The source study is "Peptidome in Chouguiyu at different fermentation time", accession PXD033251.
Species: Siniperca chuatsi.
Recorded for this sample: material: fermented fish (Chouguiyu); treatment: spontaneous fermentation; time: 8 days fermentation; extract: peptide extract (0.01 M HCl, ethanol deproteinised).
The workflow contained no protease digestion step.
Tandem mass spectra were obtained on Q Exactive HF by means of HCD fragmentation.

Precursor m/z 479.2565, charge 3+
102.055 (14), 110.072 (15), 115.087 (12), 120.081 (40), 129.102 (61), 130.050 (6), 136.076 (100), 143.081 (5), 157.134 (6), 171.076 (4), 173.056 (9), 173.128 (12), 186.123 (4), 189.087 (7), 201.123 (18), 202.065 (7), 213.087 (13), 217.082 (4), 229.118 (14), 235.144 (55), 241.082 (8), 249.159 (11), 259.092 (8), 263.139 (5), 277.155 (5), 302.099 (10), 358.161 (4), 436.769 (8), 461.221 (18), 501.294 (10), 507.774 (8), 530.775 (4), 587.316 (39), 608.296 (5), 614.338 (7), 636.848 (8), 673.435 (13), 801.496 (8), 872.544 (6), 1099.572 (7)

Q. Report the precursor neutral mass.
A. Subtract 1.00728 from the m/z and multiply the result by 3: 1434.748 Da.

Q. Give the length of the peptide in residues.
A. It contains 13 residues.

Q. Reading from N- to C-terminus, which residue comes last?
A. It is leucine or isoleucine (L/I).

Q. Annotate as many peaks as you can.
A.
673.435: y6
801.496: y7
436.769: y8^2
501.294: y9^2
587.316: y11^2
636.848: y12^2
263.139: b2
1099.572: y10-NH3
235.144: a2
173.056: internal-GD
302.099: internal-GDE
102.055: immonium E
136.076: immonium Y

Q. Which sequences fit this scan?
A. YVGDEAQSKRGIL
Probability correct: 0.99

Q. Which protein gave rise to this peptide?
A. Skeletal muscle alpha-actin (Q6TKP3), residues 55 to 67 (shared; other genes: 1).

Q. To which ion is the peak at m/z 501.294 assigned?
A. mz=501.294; ion=y9^2; description=the last 9 residues (EAQSKRGIL), charge 2+

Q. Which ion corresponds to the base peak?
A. The ion observed at m/z 136.076 is immonium Y. It represents the immonium ion of tyrosine.